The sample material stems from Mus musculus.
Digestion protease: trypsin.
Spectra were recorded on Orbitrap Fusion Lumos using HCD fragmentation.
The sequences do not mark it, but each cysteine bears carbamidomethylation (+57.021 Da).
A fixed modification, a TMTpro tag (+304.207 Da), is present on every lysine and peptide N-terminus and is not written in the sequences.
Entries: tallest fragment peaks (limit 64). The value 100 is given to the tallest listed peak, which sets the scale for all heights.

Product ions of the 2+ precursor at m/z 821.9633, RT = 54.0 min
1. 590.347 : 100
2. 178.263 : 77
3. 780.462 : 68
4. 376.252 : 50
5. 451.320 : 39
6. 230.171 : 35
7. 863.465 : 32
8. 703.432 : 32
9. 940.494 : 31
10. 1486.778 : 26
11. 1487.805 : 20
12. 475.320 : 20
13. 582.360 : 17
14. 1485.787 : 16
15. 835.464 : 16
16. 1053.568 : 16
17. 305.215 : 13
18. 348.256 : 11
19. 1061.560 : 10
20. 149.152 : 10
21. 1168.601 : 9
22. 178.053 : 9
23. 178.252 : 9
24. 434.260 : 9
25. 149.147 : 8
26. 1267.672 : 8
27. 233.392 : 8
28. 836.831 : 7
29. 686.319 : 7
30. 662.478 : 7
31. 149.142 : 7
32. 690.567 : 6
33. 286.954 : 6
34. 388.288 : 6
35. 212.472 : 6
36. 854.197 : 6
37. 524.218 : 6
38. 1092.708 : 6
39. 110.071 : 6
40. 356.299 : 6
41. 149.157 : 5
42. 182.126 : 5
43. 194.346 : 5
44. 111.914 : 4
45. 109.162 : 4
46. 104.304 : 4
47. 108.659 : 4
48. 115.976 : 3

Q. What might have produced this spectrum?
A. AVDICPTMK (99%)

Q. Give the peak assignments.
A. 305.215 (whole tag) | 348.256 (a1) | 376.252 (b1) | 451.320 (y1) | 475.320 (b2) | 582.360 (y2) | 590.347 (b3) | 703.432 (b4) | 780.462 (y4) | 835.464 (a5) | 863.465 (b5) | 940.494 (y5) | 1053.568 (y6) | 1061.560 (b7) | 1168.601 (y7) | 1267.672 (y8)